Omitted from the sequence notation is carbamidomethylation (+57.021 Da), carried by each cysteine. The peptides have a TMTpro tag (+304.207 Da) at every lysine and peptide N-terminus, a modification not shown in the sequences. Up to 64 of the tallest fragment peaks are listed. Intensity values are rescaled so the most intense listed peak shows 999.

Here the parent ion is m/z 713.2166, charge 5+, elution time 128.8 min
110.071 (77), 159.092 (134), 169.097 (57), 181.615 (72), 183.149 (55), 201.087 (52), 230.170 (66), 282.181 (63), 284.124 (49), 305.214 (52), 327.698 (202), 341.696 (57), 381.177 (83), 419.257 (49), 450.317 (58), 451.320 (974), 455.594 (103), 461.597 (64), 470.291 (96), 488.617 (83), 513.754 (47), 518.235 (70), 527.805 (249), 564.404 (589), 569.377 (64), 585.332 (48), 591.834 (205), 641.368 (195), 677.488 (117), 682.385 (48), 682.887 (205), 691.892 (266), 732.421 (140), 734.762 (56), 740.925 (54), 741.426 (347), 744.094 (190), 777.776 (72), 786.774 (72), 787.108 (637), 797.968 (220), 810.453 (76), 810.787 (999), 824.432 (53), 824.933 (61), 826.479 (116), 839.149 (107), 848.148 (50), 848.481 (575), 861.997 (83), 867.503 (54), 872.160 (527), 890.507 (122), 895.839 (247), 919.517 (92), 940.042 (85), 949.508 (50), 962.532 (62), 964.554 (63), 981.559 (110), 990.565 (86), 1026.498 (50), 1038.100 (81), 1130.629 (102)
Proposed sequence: SKDDQVTVIGAGVTLHEALAAAELLK (prob. 0.99)
Modified residues: only the fixed ones | Elemental formula: C140[13C]21H272N34[15N]6O48 | Error: -3.7 ppm | Matched intensity: 77% | Bonds covered: 22 of 25 | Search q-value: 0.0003 | Protein match: Transketolase (TKT, P29401) | Residues: 498-523 | Taxon: Homo sapiens | Observed mass: 3561.047 Da
Peak labels:
110.071,H immonium
201.087,int. EA
305.214,tag ion
451.320,y1+
470.291,b3++
527.805,b4++
564.404,y2+
591.834,b5++
641.368,b6++
677.488,y3+
682.887,b7-H2O++
691.892,b7++
732.421,b8-H2O++
741.426,b8++
744.094,b16+++
787.108,b17+++
797.968,b9++
810.787,b18+++
826.479,b10++
848.481,b19+++
861.997,b11++
872.160,b20+++
890.507,b12++
895.839,b21+++
919.517,b22+++
940.042,b13++
962.532,b23+++
981.559,b14-H2O++
990.565,b14++
1038.100,b15-H2O++

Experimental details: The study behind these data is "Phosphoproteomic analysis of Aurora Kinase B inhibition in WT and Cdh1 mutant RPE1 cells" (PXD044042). Sampled organism(s): Homo sapiens. The sample: strain: RPE1; material: cells; tmt mix: wild type and Cdh1 mutant, barasertib and untreated. Proteolytic enzyme: trypsin. The instrument in this experiment was Orbitrap Eclipse; ions were fragmented by HCD.